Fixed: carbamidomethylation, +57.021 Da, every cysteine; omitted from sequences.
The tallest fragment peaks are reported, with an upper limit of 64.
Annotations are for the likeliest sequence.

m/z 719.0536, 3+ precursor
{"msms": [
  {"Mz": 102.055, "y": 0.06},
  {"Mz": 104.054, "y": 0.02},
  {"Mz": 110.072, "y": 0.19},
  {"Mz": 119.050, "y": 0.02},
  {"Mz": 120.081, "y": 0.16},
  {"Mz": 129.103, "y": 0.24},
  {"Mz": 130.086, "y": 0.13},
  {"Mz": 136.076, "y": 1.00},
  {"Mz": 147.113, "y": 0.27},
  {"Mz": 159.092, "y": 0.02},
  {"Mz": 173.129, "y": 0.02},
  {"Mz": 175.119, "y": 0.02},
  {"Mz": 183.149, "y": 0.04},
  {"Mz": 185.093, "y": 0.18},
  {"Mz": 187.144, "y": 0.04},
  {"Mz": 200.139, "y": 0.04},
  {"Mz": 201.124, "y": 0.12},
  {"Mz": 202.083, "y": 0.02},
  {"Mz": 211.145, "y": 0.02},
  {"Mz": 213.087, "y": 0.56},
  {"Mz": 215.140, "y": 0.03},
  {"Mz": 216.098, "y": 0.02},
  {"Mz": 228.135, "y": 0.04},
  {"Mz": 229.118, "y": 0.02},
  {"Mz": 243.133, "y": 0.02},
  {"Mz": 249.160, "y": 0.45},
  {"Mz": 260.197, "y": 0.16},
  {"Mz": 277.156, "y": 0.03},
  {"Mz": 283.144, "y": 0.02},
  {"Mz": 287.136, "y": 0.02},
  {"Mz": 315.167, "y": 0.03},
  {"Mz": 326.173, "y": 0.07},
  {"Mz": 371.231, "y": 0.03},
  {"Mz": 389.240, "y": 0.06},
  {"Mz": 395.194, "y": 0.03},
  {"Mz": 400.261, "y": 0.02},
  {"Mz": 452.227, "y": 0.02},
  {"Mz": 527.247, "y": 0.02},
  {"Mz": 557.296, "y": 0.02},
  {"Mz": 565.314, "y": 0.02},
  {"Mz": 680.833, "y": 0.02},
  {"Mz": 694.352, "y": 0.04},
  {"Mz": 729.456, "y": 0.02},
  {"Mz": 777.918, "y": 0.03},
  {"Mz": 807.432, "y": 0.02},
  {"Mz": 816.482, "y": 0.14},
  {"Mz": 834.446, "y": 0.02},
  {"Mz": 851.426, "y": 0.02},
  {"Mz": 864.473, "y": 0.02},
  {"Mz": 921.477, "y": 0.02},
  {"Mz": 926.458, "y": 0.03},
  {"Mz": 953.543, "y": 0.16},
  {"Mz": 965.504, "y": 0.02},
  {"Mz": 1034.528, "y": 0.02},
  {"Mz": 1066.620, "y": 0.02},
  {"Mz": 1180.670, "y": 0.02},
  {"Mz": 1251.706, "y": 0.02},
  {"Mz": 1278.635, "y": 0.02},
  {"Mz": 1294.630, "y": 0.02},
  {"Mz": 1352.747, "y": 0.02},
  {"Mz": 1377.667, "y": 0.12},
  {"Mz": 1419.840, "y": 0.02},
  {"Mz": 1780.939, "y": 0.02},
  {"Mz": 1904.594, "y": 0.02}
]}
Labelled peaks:
immonium E 102.055
immonium H 110.072
y1-H2O 129.103
y1-NH3 130.086
immonium Y 136.076
y1 147.113
int(LS-CO) 173.129
int(PD-CO) 185.093
int(NL-CO) 200.139
int(LS) 201.124
int(SN) 202.083
int(PD) 213.087
int(IE-CO) 215.140
int(NT) 216.098
int(NL) 228.135
int(DL) 229.118
int(IE) 243.133
a2 249.160
y2 260.197
b2 277.156
int(NTA) 287.136
int(LSN) 315.167
int(PDL) 326.173
y3-H2O 371.231
y3 389.240
int(NLHS) 452.227
int(PDLSN) 527.247
y6 729.456
y7 816.482
y8 953.543
y9 1066.620
y10 1180.670
y11 1251.706
y12 1352.747
Interpretation: LYPDLSNTANLHSLNIEIK (almost certain)
PTMs: none; Molecular formula: C96H155N25O31; Share of listed intensity explained: 83%; Backbone bonds with an ion: 11 of 18; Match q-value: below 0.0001

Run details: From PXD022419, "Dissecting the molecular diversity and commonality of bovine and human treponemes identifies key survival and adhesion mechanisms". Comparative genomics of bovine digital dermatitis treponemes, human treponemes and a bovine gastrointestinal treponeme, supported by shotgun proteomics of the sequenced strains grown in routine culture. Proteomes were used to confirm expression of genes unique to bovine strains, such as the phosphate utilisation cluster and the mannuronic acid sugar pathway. The sample: material: cell pellet. Digested with trypsin. MS used: Q Exactive.